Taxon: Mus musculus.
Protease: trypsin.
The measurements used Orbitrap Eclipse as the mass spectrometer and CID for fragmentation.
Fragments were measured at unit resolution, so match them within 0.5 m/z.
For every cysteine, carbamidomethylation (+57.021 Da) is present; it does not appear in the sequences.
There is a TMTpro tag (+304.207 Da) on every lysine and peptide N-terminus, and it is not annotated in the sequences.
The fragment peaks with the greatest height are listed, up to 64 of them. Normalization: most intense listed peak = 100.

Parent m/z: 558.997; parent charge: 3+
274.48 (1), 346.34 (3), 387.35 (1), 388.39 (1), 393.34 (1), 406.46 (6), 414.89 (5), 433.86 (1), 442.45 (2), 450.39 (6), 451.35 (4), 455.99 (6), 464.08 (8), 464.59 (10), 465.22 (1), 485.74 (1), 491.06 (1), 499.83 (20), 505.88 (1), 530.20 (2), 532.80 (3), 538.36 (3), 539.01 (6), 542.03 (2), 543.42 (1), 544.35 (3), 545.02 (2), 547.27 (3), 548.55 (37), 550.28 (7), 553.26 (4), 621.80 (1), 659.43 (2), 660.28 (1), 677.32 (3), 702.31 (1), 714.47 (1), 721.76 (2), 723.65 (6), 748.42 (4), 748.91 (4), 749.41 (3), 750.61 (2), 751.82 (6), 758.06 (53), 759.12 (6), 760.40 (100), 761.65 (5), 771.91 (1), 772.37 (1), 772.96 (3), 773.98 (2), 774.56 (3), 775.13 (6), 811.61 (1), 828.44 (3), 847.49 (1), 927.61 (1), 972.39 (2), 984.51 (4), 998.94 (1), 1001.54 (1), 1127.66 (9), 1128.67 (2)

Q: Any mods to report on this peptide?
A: The answer is no.

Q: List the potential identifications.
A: RTEHVAEPK (prob. 0.99)

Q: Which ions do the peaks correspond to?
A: {"346.34": "b3++", "414.89": "b4++", "464.59": "b5++", "499.83": "b6++", "544.35": "b2-H2O", "548.55": "y2", "553.26": "prec-H2O+++", "659.43": "y3-H2O", "677.32": "y3", "748.42": "y4", "828.44": "b4", "984.51": "y6", "1127.66": "b7", "1128.67": "b7 iso1"}

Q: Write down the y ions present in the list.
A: y2, y3, y4 and y6.

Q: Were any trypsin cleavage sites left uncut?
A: 1, after R1.

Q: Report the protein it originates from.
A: Protein MGARP (Mgarp, Q8VI64), residues 74 to 82.

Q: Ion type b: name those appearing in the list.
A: b3, b4, b5, b6 and b7.